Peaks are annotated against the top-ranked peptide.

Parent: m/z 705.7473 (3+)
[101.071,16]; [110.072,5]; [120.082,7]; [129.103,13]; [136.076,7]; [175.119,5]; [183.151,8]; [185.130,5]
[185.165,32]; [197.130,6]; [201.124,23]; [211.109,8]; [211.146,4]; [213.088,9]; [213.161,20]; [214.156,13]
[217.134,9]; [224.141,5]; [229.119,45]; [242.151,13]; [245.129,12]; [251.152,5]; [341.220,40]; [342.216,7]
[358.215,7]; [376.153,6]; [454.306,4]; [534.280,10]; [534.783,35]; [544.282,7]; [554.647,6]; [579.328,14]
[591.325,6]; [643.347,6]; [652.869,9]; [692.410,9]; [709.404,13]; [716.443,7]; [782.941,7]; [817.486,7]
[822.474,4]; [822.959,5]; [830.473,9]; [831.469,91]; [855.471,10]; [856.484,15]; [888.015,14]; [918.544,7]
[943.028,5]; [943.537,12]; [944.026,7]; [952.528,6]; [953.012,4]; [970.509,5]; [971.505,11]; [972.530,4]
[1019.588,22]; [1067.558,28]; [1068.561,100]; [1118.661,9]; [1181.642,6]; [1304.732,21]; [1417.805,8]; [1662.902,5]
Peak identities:
101.071  imm(Q)
120.082  imm(F)
129.103  y1-18
185.165  a2
213.161  b2
341.220  b3
358.215  internal LPF
454.306  b4
544.282  internal PFLGE
643.347  internal PFLGEV
652.869  y12^2
709.404  y13^2
716.443  y6
782.941  y14^2
817.486  y7
822.474  y15-18^2
822.959  y15-17^2
831.469  y15^2
888.015  y16^2
918.544  y8
943.028  y17-18^2
943.537  y17-17^2
1019.588  y9
1118.661  y10
1304.732  y12
1417.805  y13
Assignment: VIQLPFLGEVTTTSLVNRK - 99%
Formula: C96H163N25O28 | Mass error: +4.8 ppm | Intensity explained: 45% | Cleavages seen: 11 of 18 | Source protein: 7-cyano-7-deazaguanine synthase (queC, A0A1M6DGX9) | Measured neutral mass: 2114.220 Da | Order not fixed by the main ion series: V1-I2, G8-E9, S14-K19

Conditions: organism=Desulfofundulus sp. TPOSR. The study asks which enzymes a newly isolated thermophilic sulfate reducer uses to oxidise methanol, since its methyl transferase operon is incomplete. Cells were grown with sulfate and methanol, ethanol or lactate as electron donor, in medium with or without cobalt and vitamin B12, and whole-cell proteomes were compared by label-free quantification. Sample details: strain: TPOSR (DSM 110707); genome: GCF_011393055.1; material: cells; treatment: lactate (20 mM) as electron donor; time: mid-exponential phase. Cleavage enzyme: trypsin. Acquisition: HCD on Orbitrap Exploris 480.